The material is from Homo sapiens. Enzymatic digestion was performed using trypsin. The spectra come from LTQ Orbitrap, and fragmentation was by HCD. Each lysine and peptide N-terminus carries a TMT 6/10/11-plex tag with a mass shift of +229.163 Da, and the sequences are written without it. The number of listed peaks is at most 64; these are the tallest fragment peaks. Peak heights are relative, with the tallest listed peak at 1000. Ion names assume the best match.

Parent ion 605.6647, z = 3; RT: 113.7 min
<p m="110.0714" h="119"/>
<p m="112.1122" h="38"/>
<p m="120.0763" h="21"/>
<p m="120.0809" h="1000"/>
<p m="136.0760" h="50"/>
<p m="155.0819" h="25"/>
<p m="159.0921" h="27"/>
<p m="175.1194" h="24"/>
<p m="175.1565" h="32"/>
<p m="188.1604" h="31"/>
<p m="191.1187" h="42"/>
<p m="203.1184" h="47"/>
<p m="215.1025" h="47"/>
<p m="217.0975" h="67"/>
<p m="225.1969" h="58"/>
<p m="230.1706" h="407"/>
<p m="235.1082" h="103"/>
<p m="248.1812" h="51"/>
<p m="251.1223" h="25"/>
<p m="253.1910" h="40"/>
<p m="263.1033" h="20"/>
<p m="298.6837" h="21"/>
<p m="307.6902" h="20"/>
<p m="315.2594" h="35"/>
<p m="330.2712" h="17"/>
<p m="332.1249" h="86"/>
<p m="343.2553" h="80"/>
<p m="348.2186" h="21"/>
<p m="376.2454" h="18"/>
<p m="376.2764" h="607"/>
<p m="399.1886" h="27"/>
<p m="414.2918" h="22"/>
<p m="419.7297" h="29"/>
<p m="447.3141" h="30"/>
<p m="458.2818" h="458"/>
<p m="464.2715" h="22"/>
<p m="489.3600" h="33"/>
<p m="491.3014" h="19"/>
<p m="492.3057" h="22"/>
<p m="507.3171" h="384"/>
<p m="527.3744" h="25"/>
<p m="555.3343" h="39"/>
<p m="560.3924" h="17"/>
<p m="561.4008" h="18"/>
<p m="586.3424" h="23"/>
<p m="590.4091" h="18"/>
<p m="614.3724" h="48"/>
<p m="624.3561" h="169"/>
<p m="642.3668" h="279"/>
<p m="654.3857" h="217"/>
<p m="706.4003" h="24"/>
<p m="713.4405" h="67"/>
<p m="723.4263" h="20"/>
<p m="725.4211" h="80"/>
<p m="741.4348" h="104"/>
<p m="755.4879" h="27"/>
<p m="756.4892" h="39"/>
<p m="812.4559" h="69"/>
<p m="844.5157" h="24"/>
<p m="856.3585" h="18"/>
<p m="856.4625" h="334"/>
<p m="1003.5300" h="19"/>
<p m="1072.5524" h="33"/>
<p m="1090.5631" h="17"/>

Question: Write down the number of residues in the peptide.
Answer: Its length is 12 residues.

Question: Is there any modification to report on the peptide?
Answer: No, there is none to report.

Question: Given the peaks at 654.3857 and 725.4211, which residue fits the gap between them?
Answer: A difference of 71.0354 is observed; it matches alanine (A), residue mass 71.0371.

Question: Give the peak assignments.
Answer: 376.28 = y1, 507.32 = y2, 654.39 = y3, 725.42 = y4, 812.46 = y5, 343.26 = b1, 458.28 = b2, 555.33 = b3, 642.37 = b4, 741.43 = b5, 856.46 = b6, 1003.53 = b7, 1090.56 = b8, 624.36 = b4-H2O, 723.43 = b5-H2O, 1072.55 = b8-H2O, 315.26 = a1, 614.37 = a4, 713.44 = a5, 215.10 = internal-VD, 217.10 = internal-FS-H2O, 235.11 = internal-FS, 263.10 = internal-DF, 399.19 = internal-DPSV, 120.08 = imm. F, 230.17 = whole tag

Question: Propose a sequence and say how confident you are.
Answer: {"LDPSVDFSAFMK": 0.99}